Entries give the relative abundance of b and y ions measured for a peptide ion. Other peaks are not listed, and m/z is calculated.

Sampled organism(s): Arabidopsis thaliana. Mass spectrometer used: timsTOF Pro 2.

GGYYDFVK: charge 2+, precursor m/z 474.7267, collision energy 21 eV
393.250 <49> <y3>
441.177 <57> <b4>
508.277 <59> <y4>
556.204 <100> <b5>
671.340 <59> <y5>
834.403 <17> <y6>

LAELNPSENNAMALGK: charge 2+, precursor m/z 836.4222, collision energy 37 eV
314.171 <76> <b3>
317.218 <74> <y3>
427.255 <85> <b4>
519.296 <92> <y5>
541.298 <100> <b5>
725.383 <76> <b7>
818.419 <79> <y8>
947.461 <39> <y9>
968.468 <35> <b9>
1034.494 <82> <y10>
1131.546 <96> <y11>
1245.589 <55> <y12>
1358.673 <46> <y13>
1487.716 <62> <y14>

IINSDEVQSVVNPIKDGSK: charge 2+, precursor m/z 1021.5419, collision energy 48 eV
291.166 <100> <y3>
341.218 <37> <b3>
406.193 <63> <y4>
543.277 <72> <b5>
647.372 <42> <y6>
672.320 <53> <b6>
744.425 <42> <y7>
771.388 <68> <b7>
858.468 <20> <y8>
899.447 <63> <b8>
957.536 <64> <y9>
1056.605 <61> <y10>
1085.547 <55> <b10>

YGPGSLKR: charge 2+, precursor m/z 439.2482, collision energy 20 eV
503.330 <40> <y4>
560.352 <76> <y5>
657.404 <32> <y6>
703.377 <43> <b7>
714.426 <100> <y7>

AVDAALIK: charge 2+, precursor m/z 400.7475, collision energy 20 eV
373.281 <57> <y3>
515.355 <43> <y5>
541.298 <81> <b6>
630.382 <100> <y6>
729.451 <28> <y7>

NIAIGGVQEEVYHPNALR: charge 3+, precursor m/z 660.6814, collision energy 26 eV
412.255 <27> <b4>
526.298 <100> <b6>
570.336 <38> <y5>
707.395 <38> <y6>
727.873 <47> <y12++>
756.384 <83> <y13++>
784.894 <94> <y14++>
841.436 <74> <y15++>
876.955 <87> <y16++>

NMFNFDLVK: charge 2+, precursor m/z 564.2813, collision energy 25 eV
246.091 <59> <b2>
393.159 <95> <b3>
474.292 <62> <y4>
621.361 <45> <y5>
735.404 <54> <y6>
882.472 <100> <y7>

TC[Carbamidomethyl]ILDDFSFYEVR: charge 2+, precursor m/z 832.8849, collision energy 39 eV
262.086 <79> <b2>
274.187 <100> <y2>
375.170 <39> <b3>
403.230 <55> <y3>
488.254 <48> <b4>
566.293 <57> <y4>
603.281 <50> <b5>
713.362 <47> <y5>
800.394 <22> <y6>
865.376 <81> <b7>
947.462 <53> <y7>
1062.489 <15> <y8>
1177.516 <43> <y9>
1290.600 <66> <y10>
1403.684 <34> <y11>

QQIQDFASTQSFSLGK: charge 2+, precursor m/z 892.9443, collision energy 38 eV
370.208 <56> <b3>
404.250 <100> <y4>
638.351 <40> <y6>
760.362 <12> <b6>
766.409 <47> <y7>
831.400 <75> <b7>
867.457 <49> <y8>
954.489 <55> <y9>
1025.526 <54> <y10>
1172.595 <17> <y11>
1287.622 <49> <y12>
1528.764 <12> <y14>

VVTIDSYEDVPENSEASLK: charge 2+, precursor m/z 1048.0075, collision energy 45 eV
300.192 <90> <b3>
974.479 <39> <y9>
1022.468 <58> <b9>
1073.547 <58> <y10>
1121.536 <100> <b10>
1317.617 <86> <y12>
1480.680 <88> <y13>

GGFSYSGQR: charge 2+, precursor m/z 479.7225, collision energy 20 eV
262.119 <48> <b3>
349.151 <37> <b4>
360.199 <50> <y3>
447.231 <40> <y4>
610.294 <52> <y5>
656.267 <43> <b7>
697.326 <100> <y6>

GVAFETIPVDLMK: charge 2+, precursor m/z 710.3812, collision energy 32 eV
375.203 <83> <b4>
504.245 <100> <b5>
702.385 <99> <y6>
815.470 <7> <y7>
916.517 <45> <y8>
1045.560 <64> <y9>
1192.628 <58> <y10>

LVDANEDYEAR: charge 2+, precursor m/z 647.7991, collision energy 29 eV
246.156 <73> <y2>
328.187 <100> <b3>
375.199 <61> <y3>
399.224 <65> <b4>
653.289 <12> <y5>
782.332 <88> <y6>
896.374 <14> <y7>
967.412 <80> <y8>
1082.438 <47> <y9>